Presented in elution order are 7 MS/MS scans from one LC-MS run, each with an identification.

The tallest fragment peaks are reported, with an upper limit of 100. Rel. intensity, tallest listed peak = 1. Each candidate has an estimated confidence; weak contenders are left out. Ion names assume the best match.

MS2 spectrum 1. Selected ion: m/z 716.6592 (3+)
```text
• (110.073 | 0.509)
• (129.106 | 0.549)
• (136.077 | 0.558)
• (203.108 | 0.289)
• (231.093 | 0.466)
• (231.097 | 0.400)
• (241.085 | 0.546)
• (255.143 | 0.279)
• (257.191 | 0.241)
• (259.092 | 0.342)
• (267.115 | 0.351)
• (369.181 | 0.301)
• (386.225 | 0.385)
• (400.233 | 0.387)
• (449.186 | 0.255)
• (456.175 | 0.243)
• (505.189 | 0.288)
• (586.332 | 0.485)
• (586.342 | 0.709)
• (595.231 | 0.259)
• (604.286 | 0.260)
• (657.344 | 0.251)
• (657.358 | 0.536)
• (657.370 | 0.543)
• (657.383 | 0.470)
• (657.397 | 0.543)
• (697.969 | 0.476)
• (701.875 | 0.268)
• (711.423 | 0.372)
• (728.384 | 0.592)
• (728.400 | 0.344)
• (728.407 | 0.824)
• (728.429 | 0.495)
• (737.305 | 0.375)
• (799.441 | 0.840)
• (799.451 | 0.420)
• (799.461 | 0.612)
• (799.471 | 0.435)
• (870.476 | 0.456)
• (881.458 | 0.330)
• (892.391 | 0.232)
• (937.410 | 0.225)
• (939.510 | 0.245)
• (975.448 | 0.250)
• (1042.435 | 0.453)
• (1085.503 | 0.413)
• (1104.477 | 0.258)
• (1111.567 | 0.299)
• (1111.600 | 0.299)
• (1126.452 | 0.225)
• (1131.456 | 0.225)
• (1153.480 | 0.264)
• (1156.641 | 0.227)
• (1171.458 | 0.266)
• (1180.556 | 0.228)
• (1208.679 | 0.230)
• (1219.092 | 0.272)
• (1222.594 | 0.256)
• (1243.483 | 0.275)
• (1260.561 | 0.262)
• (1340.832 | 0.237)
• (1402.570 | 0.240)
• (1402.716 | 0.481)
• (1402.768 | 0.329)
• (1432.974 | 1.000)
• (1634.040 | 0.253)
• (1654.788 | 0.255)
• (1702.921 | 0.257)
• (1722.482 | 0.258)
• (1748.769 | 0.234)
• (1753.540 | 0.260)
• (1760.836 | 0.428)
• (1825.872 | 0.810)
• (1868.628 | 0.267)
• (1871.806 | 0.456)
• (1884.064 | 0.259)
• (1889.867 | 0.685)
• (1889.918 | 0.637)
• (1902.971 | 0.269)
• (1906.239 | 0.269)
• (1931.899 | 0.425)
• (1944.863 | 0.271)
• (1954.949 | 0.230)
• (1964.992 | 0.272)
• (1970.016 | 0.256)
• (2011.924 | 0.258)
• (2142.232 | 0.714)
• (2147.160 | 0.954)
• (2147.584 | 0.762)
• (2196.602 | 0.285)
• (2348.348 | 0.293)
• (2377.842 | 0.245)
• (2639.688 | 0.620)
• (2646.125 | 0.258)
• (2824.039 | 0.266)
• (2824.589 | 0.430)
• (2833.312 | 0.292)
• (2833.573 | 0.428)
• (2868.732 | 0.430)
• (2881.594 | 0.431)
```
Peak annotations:
ion	m/z
y6	586.332
y7 +A	657.370
y8 +A	728.407
y9 +A	799.441
y10 +A	870.476
y15	1402.716
y15^2	701.875
y18 +NED	1760.836
y19 +E	1889.867
b2 +EE	259.092
y2-17	255.143
y4-17	369.181
y14-18^2	657.344
y19-64	1825.872
b2-18	241.085
b10-18^2	595.231
b13-18	1402.570
b14-18^2	737.305
a2	231.097
Proposed sequence: EEENEDARSM(+15.99)AAAAASLGGPR (highly likely)

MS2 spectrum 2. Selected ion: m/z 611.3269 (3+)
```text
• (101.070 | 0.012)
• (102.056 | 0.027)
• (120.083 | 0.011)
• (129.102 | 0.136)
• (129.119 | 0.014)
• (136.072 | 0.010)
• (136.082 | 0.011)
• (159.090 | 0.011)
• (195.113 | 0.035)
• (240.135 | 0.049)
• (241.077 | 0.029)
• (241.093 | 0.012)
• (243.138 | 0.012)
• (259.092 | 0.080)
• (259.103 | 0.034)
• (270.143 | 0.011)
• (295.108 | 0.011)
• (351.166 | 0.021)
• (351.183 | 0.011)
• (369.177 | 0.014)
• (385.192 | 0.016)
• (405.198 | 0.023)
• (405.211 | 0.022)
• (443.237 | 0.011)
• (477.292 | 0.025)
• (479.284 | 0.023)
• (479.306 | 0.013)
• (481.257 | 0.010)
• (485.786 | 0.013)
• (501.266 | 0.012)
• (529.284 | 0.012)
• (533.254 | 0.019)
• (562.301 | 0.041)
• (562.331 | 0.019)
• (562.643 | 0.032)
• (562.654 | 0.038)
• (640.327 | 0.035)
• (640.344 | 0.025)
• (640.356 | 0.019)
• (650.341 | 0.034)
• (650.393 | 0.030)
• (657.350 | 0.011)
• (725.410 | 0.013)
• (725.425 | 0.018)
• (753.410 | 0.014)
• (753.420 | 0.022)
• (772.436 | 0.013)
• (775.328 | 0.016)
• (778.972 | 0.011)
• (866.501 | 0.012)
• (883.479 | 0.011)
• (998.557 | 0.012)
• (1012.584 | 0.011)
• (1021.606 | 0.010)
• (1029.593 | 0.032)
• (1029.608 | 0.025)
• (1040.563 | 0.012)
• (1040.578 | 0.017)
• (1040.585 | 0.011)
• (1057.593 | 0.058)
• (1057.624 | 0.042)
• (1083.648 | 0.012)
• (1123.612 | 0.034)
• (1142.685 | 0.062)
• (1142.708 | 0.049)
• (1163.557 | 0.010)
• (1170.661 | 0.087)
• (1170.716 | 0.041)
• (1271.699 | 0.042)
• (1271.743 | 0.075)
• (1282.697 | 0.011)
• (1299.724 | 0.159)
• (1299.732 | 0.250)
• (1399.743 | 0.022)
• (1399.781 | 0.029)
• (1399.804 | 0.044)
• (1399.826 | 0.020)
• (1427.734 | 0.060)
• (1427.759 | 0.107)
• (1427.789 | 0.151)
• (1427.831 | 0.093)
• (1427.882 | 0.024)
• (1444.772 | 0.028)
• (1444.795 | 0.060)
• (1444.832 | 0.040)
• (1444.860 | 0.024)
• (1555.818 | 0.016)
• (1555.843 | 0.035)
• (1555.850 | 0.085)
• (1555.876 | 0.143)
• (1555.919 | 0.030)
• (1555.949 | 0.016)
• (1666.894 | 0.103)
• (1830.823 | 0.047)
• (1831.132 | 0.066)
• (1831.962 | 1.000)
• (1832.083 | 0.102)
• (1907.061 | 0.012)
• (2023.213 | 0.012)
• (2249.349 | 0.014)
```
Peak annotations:
ion	m/z
y3 +KEE	405.198
y4 +Q	533.254
b4	501.266
b5 +R	657.350
b8^2 +IIS	485.786
b9 +S	1057.593
b10 +I	1170.661
b11 +E	1299.724
b12 +Q	1427.789
b13 +K	1555.876
y2-18	259.092
b5-17	640.327
b6-17	753.420
b7-17	866.501
b9-17	1040.563
b11-17	1282.697
b14-18	1666.894
a9	1029.593
a10	1142.685
a12	1399.781
prec	1831.962
imm(Q)	101.070
imm(E)	102.056
imm(W)	159.090
Proposed sequence: RASWRIISSIEQKEE (almost certain)

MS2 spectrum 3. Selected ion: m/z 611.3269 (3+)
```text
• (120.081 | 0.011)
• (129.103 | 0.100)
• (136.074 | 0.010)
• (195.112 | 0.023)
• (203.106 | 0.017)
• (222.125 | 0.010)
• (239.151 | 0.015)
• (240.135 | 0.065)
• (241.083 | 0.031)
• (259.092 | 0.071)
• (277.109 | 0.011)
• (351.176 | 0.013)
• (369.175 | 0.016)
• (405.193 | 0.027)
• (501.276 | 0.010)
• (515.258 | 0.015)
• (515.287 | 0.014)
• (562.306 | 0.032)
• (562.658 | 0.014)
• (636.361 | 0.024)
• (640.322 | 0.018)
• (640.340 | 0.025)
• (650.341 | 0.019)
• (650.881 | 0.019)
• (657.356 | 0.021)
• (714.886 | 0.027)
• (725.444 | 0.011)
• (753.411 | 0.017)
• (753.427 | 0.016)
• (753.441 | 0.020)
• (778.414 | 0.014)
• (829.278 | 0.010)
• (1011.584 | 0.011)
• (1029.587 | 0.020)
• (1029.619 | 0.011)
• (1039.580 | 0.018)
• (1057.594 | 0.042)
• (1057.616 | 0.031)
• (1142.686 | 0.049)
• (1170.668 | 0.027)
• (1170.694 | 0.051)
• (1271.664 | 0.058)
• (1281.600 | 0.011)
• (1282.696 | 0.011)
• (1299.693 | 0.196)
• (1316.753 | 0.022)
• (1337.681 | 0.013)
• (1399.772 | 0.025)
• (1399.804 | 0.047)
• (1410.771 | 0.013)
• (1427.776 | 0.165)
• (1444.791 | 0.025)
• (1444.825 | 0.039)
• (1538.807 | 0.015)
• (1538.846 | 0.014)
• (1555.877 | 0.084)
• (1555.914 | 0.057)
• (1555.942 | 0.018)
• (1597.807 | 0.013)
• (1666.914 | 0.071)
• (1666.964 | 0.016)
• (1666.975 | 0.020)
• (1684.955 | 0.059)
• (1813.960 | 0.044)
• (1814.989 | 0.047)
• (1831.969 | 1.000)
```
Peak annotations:
ion	m/z
y3 +KEE	405.193
y3^2	203.106
b5	657.356
b9	1057.594
b10 +I	1170.668
b11 +E	1299.693
b12 +Q	1427.776
b13 +K	1555.877
y2-18	259.092
b5-17	640.340
b6-17	753.411
b9-18	1039.580
b11-17	1282.696
b12-17	1410.771
b13-17	1538.846
b14-18	1666.914
a9	1029.587
a12	1399.772
prec	1831.969
Proposed sequence: RASWRIISSIEQKEE (highly likely)

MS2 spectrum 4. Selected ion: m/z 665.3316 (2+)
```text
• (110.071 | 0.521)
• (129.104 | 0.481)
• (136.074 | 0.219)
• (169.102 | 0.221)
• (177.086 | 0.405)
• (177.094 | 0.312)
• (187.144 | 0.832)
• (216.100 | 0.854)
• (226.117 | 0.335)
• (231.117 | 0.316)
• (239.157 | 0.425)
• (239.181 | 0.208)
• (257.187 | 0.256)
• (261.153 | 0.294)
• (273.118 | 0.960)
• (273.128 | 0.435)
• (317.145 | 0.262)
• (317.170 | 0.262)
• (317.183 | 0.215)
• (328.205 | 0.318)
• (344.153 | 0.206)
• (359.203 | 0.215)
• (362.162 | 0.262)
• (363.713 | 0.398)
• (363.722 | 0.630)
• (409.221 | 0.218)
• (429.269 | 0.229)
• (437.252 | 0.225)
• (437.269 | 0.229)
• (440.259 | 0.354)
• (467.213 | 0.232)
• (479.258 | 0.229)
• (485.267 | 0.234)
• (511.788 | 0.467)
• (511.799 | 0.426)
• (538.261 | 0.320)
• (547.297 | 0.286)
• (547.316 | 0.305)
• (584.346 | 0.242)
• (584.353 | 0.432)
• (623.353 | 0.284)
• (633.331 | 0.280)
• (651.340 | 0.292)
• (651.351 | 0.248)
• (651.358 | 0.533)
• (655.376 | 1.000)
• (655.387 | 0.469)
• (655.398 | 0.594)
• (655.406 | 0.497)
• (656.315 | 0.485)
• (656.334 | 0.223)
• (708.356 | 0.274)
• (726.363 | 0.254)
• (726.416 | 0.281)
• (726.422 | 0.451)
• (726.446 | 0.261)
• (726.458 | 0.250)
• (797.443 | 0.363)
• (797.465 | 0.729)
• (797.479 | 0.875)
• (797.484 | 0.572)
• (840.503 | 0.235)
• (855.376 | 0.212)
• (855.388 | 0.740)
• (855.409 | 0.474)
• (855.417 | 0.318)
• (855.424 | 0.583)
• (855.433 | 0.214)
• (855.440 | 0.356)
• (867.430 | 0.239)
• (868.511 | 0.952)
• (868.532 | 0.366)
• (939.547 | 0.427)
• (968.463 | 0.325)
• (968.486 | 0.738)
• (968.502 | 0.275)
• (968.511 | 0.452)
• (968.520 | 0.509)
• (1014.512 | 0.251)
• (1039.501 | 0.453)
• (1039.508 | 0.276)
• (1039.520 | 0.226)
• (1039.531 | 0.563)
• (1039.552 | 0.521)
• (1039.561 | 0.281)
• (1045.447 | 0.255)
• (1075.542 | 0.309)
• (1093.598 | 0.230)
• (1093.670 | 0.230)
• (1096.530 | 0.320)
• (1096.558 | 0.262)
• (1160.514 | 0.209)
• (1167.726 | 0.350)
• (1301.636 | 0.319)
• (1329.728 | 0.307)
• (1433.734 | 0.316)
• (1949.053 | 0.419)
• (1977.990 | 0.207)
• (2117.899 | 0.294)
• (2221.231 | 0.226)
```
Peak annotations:
ion	m/z
y2 +TG	177.086
y5 +AGG	362.162
b5	538.261
b6 +L	651.351
b7 +G	708.356
b8 +M(+15.99)	855.409
b9 +I	968.486
b10 +A	1039.520
b11 +G	1096.558
y3-18	216.100
y4-18	273.118
y5-18	344.153
b6-18	633.331
a2	187.144
a6	623.353
prec-18^2	656.315
imm(H)	110.071
Proposed sequence: TLADHLGM(+15.99)IAGGTG (highly likely)

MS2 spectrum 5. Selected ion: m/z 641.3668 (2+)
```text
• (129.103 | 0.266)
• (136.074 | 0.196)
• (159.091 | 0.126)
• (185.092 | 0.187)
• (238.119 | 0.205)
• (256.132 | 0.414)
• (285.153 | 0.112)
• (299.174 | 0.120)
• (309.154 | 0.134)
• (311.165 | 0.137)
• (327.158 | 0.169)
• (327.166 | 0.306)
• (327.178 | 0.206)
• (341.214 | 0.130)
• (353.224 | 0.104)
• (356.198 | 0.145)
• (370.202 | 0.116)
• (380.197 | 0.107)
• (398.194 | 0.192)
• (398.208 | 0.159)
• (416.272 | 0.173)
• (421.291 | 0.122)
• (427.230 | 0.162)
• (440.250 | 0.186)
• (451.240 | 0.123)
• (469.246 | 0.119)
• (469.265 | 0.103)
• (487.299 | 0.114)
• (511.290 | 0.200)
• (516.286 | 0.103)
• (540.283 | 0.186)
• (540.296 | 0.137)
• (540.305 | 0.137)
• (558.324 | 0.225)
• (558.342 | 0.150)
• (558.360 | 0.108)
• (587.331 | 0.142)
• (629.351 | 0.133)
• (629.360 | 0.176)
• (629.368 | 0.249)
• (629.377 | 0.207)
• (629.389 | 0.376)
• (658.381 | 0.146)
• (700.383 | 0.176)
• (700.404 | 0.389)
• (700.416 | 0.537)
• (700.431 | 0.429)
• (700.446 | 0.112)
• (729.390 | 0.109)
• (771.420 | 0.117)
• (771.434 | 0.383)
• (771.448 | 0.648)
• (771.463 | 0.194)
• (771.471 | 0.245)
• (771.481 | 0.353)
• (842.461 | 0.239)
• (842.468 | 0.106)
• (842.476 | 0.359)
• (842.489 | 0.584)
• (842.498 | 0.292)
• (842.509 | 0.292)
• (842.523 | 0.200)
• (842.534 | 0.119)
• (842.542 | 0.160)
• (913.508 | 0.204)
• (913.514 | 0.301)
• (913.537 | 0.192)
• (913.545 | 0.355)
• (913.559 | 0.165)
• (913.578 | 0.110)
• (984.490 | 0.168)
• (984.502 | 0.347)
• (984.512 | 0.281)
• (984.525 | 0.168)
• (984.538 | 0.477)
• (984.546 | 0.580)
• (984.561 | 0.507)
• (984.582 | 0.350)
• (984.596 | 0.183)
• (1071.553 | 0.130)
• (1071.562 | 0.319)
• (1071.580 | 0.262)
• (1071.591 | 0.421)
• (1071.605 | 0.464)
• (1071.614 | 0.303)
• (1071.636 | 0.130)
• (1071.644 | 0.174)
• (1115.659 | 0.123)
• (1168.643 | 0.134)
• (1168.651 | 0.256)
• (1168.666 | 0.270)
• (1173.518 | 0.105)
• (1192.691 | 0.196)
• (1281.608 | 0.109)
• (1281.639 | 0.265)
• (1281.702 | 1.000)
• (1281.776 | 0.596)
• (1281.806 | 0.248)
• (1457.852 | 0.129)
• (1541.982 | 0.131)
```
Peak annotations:
ion	m/z
y5	487.299
y6 +A	558.342
y7 +A	629.377
y8 +A	700.416
y9 +A	771.448
y10 +A	842.489
y11 +A	913.514
y12 +A	984.561
y13 +S	1071.591
y14 +P	1168.643
b5	440.250
b6 +A	511.290
b13^2	540.305
b14 +I	1192.691
Proposed sequence: IPSAAAAAAAAGRIA (almost certain)

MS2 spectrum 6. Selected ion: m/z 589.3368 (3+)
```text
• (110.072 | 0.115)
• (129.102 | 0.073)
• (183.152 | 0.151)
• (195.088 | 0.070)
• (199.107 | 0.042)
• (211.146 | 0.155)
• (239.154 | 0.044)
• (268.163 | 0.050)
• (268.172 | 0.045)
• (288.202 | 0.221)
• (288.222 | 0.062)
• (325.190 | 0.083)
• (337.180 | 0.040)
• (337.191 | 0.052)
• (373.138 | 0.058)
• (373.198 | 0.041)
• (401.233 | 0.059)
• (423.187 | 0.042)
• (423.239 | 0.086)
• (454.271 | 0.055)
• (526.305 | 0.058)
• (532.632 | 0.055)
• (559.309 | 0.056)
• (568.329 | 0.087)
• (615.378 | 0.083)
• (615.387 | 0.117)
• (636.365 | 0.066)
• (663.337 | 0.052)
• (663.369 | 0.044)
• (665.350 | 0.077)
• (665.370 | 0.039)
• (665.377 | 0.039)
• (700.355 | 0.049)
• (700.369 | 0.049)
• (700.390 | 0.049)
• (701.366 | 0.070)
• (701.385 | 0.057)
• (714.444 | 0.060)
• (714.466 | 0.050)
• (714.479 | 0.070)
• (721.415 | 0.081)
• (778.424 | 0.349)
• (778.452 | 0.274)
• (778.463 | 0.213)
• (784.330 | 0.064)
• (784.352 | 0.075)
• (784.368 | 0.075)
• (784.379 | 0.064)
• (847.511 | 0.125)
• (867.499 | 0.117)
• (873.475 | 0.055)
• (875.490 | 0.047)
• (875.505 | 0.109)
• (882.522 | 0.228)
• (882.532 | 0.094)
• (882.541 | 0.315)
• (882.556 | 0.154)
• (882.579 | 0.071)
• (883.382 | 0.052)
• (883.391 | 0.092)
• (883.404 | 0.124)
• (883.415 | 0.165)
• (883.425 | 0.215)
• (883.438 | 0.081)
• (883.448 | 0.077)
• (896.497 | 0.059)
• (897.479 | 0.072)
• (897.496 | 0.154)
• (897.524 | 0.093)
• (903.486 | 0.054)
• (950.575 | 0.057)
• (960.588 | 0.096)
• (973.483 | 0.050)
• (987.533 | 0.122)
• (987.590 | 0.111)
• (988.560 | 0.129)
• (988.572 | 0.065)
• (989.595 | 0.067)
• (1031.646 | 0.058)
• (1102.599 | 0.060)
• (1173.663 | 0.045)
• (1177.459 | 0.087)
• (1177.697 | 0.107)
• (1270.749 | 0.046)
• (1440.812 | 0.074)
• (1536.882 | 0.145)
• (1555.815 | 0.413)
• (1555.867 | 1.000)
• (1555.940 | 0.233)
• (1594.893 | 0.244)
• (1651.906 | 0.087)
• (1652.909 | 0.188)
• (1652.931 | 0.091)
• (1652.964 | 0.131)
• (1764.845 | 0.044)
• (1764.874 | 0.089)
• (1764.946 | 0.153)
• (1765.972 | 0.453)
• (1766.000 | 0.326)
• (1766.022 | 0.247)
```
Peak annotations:
ion	m/z
y4	423.239
y9	778.424
y11 +PL	988.560
y12 +N	1102.599
y14^2 +KV	665.377
y16 +PE	1555.867
y17 +P	1652.909
b2 +LP	211.146
b7	778.452
b8 +P	875.505
b9 +L	988.572
b12 +GGA	1173.663
y15-18	1440.812
a2	183.152
a8	847.511
a9	960.588
prec	1766.000
NPL internal	325.190
PEKV internal	454.271
imm(H)	110.072
Proposed sequence: LPPEKVNPLGGAVALGHP (highly likely)

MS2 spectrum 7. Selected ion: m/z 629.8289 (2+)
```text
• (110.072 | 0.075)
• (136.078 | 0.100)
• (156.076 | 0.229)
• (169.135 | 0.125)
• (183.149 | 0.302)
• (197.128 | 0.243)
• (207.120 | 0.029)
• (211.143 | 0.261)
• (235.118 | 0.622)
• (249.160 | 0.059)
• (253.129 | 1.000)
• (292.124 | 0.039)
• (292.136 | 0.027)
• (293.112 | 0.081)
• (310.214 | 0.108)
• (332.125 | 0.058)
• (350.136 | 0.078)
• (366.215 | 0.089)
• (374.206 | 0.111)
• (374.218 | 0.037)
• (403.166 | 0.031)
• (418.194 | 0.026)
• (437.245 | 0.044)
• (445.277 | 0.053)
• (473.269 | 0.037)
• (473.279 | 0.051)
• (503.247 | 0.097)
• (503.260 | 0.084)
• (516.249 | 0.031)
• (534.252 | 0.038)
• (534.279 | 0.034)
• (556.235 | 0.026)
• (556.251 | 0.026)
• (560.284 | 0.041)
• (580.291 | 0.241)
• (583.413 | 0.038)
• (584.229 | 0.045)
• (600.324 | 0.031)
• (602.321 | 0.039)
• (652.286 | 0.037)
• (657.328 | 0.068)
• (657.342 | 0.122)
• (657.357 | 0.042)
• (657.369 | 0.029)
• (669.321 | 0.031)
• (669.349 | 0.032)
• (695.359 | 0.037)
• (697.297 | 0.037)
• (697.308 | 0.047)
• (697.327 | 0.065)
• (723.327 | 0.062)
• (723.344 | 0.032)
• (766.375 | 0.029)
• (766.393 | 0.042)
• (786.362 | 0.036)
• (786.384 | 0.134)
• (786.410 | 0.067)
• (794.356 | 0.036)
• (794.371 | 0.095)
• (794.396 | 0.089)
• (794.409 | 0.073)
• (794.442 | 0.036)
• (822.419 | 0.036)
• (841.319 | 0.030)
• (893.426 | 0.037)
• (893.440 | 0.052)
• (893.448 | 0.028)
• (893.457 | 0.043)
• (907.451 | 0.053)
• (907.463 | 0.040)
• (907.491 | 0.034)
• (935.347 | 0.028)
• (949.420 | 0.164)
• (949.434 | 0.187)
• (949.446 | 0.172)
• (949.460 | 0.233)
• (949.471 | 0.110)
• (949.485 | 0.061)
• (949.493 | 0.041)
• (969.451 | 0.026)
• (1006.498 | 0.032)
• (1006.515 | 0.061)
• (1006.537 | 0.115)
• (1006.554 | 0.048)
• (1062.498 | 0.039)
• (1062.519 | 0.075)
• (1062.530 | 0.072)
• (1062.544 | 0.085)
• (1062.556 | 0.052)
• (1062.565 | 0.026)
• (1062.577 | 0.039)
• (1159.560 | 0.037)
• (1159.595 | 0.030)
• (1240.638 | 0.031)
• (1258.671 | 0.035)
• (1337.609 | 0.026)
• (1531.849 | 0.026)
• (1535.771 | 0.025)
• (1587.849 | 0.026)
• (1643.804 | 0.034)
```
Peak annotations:
ion	m/z
y1 +H	156.076
y2 +P	253.129
y3 +L	366.215
y4 +A	437.245
y5 +Y	600.324
y6 +G	657.342
y7 +E	786.384
y8 +Y	949.446
y9 +I	1062.530
y10 +P	1159.595
y10^2	580.291
b2 +VP	197.128
b3 +I	310.214
b4 +Y	473.279
b5 +E	602.321
b7 +GY	822.419
b8 +A	893.440
b9 +L	1006.515
y2-18	235.118
a2	169.135
a7	794.409
YEG-18 internal	332.125
YEG internal	350.136
PIY internal	374.206
imm(H)	110.072
imm(Y)	136.078
Proposed sequence: VPIYEGYALPH (almost certain)

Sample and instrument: Source organism: Homo sapiens. The sample: run type: fraction series; strain: IHW09090; material: HLA-homozygous B lymphoblastoid cells; medium: RPMI with 15% fetal bovine serum and sodium pyruvate; extract: HLA-DQ-bound peptides (SPVL3 antibody affinity eluate); fraction: RP-HPLC fraction 21. There was no protease digestion in this experiment. Spectra were acquired on TripleTOF 5600.